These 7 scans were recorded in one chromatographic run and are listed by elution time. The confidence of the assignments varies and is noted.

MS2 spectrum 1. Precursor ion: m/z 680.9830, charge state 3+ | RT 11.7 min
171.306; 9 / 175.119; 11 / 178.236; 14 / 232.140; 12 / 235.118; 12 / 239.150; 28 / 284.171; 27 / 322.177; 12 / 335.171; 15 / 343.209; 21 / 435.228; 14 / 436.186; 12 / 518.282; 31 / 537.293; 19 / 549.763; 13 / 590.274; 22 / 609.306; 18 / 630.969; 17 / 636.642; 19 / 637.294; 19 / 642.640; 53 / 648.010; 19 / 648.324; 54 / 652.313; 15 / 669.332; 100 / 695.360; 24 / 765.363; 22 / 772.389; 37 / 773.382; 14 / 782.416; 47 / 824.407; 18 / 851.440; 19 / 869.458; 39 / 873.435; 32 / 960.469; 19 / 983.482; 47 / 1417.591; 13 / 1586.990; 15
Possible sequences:
1. VRPNSDLSNSTGQS(ph)PHHK, 0.90
PTMs: phosphorylation on S14
Theoretical neutral mass: 2039.9174 Da
Cleavages seen: 6 of 17
Peak identities: int. PH (235.118), b2-NH3 (239.150), y2 (284.171), b6++ (335.171), b8++ (435.228), y4 (518.282), precursor-H3PO4+++ (648.324), b6-NH3 (652.313), b6 (669.332), y7-H3PO4 (772.389), b7 (782.416), b8-H2O (851.440), b8 (869.458), y8-H3PO4 (873.435), y9-H3PO4 (960.469), b9 (983.482)

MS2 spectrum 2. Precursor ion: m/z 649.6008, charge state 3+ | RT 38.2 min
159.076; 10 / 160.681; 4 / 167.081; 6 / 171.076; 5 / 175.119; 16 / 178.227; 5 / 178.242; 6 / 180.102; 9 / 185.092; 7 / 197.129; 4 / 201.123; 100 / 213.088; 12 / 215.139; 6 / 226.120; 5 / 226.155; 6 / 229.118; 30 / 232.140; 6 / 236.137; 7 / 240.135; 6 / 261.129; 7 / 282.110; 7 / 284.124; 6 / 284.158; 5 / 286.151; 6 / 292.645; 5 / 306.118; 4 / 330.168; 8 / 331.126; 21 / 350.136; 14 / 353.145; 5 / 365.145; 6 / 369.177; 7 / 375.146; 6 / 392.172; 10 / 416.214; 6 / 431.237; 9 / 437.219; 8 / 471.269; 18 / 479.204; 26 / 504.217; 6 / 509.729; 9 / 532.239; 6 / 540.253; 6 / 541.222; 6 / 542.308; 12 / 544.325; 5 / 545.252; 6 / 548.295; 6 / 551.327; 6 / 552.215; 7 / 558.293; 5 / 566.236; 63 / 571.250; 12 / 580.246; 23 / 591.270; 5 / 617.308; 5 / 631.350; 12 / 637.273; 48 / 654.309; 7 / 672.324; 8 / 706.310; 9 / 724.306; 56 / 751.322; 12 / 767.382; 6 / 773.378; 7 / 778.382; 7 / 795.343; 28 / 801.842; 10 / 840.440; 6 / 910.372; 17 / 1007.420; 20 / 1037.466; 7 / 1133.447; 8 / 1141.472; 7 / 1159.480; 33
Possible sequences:
1. DLTGGDLTS(ph)PDASASSC(cam)GR, 0.90
2. DLTGGDLT(ph)SPDASASSC(cam)GR, 0.05
The peaks do not settle the modification site.
PTMs: phosphorylation on S9 and carbamidomethylation on C17
Theoretical neutral mass: 1945.7725 Da
Cleavages seen: 14 of 18
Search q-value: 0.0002
Peak identities, taking the likeliest candidate: int. TG (159.076), y1 (175.119), int. PD-CO (185.092), int. LT-H2O (197.129), a2 (201.123), int. PD (213.088), int. LT (215.139), b2 (229.118), y2 (232.140), int. PDA (284.124), b3 (330.168), int. TGGD (331.126), b4-H2O (369.177), y3-NH3 (375.146), y3 (392.172), y4 (479.204), y10++ (504.217), b6-H2O (541.222), y5 (566.236), y6 (637.273), b7-H2O (654.309), b7 (672.324), y7 (724.306), b8 (773.378), y8 (795.343), y9 (910.372), y10 (1007.420)

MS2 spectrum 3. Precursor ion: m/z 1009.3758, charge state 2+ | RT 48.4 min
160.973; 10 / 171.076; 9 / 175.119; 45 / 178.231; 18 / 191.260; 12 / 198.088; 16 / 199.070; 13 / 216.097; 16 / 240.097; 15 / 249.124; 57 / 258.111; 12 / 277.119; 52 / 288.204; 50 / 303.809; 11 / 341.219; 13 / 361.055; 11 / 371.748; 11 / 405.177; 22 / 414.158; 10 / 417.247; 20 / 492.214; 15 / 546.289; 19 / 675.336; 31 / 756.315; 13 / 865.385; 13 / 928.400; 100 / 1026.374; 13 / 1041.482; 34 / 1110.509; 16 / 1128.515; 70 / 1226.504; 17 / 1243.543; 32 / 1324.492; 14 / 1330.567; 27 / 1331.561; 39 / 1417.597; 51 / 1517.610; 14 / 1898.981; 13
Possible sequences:
1. FEQSSDSIS(ph)S(ph)DEEELR, 0.90
PTMs: phosphorylation on S9 and phosphorylation on S10
Theoretical neutral mass: 2016.7239 Da
Cleavages seen: 8 of 15
Peak identities: y1 (175.119), a2 (249.124), b2 (277.119), y2 (288.204), b3 (405.177), y3 (417.247), b4 (492.214), y4 (546.289), y5 (675.336), y8-H3PO4 (1026.374), y10-H3PO4 (1226.504)

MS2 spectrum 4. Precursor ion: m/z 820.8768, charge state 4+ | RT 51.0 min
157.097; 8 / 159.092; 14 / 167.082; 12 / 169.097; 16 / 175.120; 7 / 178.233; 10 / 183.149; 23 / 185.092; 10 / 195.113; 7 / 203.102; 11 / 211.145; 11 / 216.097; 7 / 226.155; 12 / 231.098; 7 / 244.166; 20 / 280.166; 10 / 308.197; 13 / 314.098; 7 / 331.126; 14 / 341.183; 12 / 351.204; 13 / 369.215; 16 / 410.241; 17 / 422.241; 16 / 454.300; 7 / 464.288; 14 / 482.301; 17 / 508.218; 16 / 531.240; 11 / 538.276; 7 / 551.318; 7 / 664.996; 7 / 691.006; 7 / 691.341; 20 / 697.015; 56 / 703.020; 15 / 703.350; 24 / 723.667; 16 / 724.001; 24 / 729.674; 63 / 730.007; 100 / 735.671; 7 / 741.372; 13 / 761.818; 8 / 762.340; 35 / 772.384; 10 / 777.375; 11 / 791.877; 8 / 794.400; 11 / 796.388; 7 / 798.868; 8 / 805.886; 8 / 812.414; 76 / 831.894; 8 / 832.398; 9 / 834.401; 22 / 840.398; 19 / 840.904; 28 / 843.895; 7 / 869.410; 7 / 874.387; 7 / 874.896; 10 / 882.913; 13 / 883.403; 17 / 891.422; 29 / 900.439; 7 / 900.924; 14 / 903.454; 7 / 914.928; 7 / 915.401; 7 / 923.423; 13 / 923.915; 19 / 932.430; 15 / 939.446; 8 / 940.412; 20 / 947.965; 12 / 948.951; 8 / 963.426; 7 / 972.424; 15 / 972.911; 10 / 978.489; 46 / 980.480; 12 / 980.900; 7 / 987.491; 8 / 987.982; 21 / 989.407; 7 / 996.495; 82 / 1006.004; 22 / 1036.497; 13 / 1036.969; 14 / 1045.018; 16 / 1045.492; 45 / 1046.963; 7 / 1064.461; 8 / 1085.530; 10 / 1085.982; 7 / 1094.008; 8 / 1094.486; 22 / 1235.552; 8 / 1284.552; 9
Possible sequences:
1. APISLSQDPSPPLNGSTTSC(cam)GPDRRT(ph)PS(ph)PK, 0.20
2. APISLSQDPSPPLNGSTTS(ph)C(cam)GPDRRTPS(ph)PK, 0.20
3. APISLSQDPSPPLNGS(ph)TTSC(cam)GPDRRTPS(ph)PK, 0.20
4. APISLSQDPSPPLNGST(ph)TSC(cam)GPDRRTPS(ph)PK, 0.15
The peaks do not settle the modification site.
Peak identities, taking the likeliest candidate: y3-H3PO4++ (157.097), b2 (169.097), y2-H2O (226.155), y2 (244.166), int. PPL (308.197), int. SQD (331.126), b4-H2O (351.204), b4 (369.215), y4-H3PO4 (410.241), int. PPLN (422.241), b5-H2O (464.288), b5 (482.301), y4 (508.218), b6-H2O (551.318), y20+++ (762.340), b8-H2O (794.400), precursor-H3PO4++++ (796.388), b8 (812.414), y16-H3PO4++ (883.403), y7-H3PO4 (903.454), y17-H3PO4++ (940.412), b10-H2O (978.489), y17-NH3++ (980.900), y17++ (989.407), b10 (996.495), y19-H3PO4++ (1045.492), y20-H3PO4++ (1094.008), y19++ (1094.486)

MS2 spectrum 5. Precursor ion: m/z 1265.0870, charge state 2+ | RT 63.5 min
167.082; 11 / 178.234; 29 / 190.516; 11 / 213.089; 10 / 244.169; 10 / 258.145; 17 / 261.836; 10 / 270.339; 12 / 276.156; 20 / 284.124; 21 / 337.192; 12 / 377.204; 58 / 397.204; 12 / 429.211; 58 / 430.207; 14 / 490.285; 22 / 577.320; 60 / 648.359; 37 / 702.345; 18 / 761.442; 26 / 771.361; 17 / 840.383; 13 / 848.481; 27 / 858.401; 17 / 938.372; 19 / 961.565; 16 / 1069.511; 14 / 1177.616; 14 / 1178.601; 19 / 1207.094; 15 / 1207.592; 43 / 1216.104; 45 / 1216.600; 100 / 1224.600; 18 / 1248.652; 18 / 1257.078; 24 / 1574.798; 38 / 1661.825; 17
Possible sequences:
1. SSKGSPTGSS(ph)PNNASELSLASLTEK, 0.45
2. SSKGS(ph)PTGSSPNNASELSLASLTEK, 0.25
3. SSKGSPTGS(ph)SPNNASELSLASLTEK, 0.20
The peaks do not settle the modification site.
Peak identities, taking the likeliest candidate: y2-H2O (258.145), y2 (276.156), y3 (377.204), b5-H2O (429.211), y4 (490.285), y5 (577.320), y6 (648.359), b8 (702.345), y7 (761.442), b9-H2O (771.361), y8 (848.481), b10-H3PO4 (858.401), b10-H2O (938.372), y9 (961.565), b12-H3PO4 (1069.511), y11 (1177.616), precursor-H3PO4++ (1216.104), precursor-H3PO4++ iso1 (1216.600), y12 (1248.652)

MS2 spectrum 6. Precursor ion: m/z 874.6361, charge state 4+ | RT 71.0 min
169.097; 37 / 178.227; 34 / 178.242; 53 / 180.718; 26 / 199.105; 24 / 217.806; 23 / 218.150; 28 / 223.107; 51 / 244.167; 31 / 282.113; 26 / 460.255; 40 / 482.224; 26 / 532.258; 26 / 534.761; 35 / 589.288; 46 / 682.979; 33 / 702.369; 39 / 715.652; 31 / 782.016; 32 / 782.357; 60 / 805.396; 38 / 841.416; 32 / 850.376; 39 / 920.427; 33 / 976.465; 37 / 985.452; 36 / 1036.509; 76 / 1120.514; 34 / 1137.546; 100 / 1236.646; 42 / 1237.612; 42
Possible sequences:
1. YS(ph)GHDDLIRSDVS(ph)DISTHTVTYGNIEGNAAK, 0.10
2. YS(ph)GHDDLIRSDVSDIS(ph)THTVTYGNIEGNAAK, 0.05
3. YS(ph)GHDDLIRS(ph)DVSDISTHTVTYGNIEGNAAK, 0.05
4. YSGHDDLIRS(ph)DVSDIS(ph)THTVTYGNIEGNAAK, 0.05
The peaks do not settle the modification site.
Peak identities, taking the likeliest candidate: y2 (218.150), y5 (460.255), y6 (589.288), y7 (702.369), y10 (1036.509), y11-NH3 (1120.514), y11 (1137.546), y12 (1236.646)

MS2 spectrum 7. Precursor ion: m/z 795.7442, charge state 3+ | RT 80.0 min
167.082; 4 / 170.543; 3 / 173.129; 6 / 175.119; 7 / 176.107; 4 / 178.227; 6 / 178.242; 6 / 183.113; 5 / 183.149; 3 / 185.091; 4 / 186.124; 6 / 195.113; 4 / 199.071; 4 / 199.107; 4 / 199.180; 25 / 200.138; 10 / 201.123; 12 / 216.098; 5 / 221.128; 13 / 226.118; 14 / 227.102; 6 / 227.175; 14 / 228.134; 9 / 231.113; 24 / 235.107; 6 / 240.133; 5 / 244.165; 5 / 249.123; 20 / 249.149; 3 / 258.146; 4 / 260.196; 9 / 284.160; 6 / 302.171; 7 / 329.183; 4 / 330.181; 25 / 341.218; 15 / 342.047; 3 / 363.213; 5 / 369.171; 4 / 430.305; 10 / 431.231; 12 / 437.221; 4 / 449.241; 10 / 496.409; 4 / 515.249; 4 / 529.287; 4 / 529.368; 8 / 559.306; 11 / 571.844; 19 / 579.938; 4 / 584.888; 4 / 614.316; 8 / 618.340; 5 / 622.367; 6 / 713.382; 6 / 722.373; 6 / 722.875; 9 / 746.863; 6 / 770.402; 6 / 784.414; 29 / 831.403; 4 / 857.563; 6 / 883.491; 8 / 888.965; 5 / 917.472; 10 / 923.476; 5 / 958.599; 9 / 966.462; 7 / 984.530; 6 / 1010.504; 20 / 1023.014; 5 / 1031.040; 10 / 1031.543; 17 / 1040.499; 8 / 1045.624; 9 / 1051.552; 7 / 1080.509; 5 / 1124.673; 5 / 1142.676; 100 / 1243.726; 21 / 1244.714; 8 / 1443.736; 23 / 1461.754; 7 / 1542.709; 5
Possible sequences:
1. IINLGPVHPGPLS(ph)PEPQPMGVR, 0.90
PTMs: phosphorylation on S13
Theoretical neutral mass: 2384.2076 Da
Cleavages seen: 7 of 21
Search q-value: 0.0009
Peak identities: y1 (175.119), a2 (199.180), b2 (227.175), b3 (341.218), y5 (559.306), y14-H3PO4++ (722.373), y14-H3PO4++ iso1 (722.875), y7 (784.414), y17-H3PO4++ (888.965), y18-H3PO4++ (917.472), y18++ (966.462), y9 (1010.504), y19++ (1023.014), y20-H3PO4++ (1031.040), y20-H3PO4++ iso1 (1031.543), y14-H3PO4 (1443.736)
Apparently also in the isolation window: FTVTPSTTQVVGILK/2 at m/z 795.96, with b2 (249.123), y2 (260.196), y4 (430.305), b4 (449.241), y5 (529.368), y9 (958.599), y10 (1045.624), y11 (1142.676), y12 (1243.726)

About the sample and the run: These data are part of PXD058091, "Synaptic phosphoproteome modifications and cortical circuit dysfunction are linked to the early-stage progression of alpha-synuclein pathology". The sample originates from Mus musculus. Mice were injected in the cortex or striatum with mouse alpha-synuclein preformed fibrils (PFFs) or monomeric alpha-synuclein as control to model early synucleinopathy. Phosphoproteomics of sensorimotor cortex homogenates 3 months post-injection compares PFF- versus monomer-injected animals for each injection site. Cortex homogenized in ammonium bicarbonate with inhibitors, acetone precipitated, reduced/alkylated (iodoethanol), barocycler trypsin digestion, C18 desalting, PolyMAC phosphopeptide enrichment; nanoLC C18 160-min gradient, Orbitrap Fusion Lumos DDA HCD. Experimental condition: strain: C57; material: sensorimotor cortex homogenate; treatment: monomeric alpha-synuclein (control); time: 3 months post-injection; extract: phosphopeptide enrichment (PolyMAC). Peptides were produced with trypsin as the protease. Instrument = Orbitrap Fusion Lumos; fragmentation = HCD.